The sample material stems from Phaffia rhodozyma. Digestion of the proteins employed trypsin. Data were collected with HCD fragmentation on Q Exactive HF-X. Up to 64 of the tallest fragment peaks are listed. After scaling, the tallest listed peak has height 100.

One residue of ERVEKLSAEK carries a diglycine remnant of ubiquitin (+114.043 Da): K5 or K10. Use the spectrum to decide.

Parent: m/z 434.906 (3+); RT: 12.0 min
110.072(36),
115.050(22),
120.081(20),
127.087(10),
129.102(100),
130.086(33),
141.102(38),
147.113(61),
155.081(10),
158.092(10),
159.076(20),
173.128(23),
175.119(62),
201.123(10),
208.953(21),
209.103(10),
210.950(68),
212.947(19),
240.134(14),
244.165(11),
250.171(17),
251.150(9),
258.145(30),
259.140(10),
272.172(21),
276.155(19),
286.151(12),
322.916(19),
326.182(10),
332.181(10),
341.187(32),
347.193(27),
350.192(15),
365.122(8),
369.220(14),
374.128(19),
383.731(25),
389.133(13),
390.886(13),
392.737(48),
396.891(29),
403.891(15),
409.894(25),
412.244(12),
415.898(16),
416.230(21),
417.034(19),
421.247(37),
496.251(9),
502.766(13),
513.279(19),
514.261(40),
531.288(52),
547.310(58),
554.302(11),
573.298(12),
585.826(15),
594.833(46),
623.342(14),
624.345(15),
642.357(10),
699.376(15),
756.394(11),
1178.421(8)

The modification lies on K5, hence ERVEK(gg)LSAEK. Modification at K5 explains y1 at 147.113, y3 at 347.193 and y5 at 547.310; modification at K10 does not.

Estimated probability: 0.99
Fragment ions: 129.102 = y1-H2O, 130.086 = y1-NH3, 147.113 = y1, 209.103 = y4-NH3++, 258.145 = y2-H2O, 276.155 = y2, 286.151 = b2, 347.193 = y3, 496.251 = b4-H2O, 514.261 = b4, 547.310 = y5, 756.394 = b5